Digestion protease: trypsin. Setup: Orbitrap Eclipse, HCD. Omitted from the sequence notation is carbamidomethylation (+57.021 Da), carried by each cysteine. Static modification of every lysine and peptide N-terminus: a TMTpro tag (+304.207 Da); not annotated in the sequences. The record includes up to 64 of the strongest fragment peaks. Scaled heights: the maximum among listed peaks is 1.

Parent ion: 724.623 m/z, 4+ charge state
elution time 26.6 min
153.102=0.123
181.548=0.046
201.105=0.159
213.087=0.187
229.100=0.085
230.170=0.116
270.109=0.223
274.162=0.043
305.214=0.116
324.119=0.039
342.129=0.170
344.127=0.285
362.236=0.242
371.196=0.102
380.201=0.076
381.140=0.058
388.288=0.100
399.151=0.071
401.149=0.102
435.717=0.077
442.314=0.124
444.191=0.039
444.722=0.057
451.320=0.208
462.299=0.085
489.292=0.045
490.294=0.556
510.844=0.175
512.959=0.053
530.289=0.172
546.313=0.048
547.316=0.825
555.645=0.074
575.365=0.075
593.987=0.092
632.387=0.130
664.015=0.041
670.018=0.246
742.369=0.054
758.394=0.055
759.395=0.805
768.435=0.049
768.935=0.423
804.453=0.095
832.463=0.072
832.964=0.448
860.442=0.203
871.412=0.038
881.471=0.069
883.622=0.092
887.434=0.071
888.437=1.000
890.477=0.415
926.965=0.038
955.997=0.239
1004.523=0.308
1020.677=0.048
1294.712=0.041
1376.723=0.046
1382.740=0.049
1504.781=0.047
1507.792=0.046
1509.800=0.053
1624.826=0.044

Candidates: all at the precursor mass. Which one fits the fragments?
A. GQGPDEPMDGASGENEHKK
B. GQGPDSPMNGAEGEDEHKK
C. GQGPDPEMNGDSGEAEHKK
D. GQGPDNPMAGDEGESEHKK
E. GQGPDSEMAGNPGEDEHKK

Option A. In terms of matched b and y ions, the counts are 22 for A, 10 for B, 13 for C, 10 for D and 10 for E.

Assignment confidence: near certain, 99%
Annotation: 201.11 [int PM-CO], 213.09 [int PD], 229.10 [int PM], 270.11 [int GPD], 305.21 [intact tag], 324.12 [int PDE-H2O], 342.13 [int PDE], 344.13 [int PMD], 362.24 [b1], 399.15 [int GPDE], 401.15 [int PMDG], 442.31 [y2(2+)], 451.32 [y1], 462.30 [a2], 490.29 [b2], 510.84 [y3(2+)], 512.96 [y8(3+)], 530.29 [b3-NH3], 547.32 [b3], 555.65 [y10(3+)], 575.37 [y4(2+)], 593.99 [y11(3+)], 632.39 [y5(2+)], 670.02 [y13(3+)], 742.37 [b5-NH3], 759.40 [b5], 768.94 [y8(2+)], 804.45 [y9(2+)], 832.96 [y10(2+)], 860.44 [a6], 871.41 [b6-NH3], 881.47 [y11-H2O(2+)], 883.62 [y2], 888.44 [b6], 890.48 [y11(2+)], 956.00 [y12(2+)], 1004.52 [y13(2+)], 1020.68 [y3]